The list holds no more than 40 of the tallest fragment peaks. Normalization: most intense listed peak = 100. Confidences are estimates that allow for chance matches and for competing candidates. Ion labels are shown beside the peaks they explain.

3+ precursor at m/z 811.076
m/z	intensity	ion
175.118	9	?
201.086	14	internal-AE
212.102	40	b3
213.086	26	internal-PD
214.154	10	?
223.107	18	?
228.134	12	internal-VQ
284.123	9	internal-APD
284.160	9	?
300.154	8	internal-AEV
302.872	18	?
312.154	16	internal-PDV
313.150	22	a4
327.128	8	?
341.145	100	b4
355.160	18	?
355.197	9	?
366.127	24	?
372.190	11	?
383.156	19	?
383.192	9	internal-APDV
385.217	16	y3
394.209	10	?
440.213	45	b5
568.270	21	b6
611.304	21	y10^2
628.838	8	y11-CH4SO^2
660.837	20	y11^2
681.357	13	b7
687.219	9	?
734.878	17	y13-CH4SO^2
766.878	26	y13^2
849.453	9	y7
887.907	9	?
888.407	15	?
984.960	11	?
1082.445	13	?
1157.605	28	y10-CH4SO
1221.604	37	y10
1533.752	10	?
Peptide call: [Delta:H(2)C(2)]-GGAEVQIFAPDVPQM[Oxidation]HVIDHTK
Confidence in the match: tentative, 40%
Next best: none close
Neutral mass: 2430.206 Da

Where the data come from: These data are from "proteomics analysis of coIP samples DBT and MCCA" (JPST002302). Sample species: Mus musculus. Sample conditions: genotype: wild type; treatment: anti-MCCA antibody pull-down. The proteins were cleaved with trypsin. MS instrument: Q Exactive | fragmentation: HCD.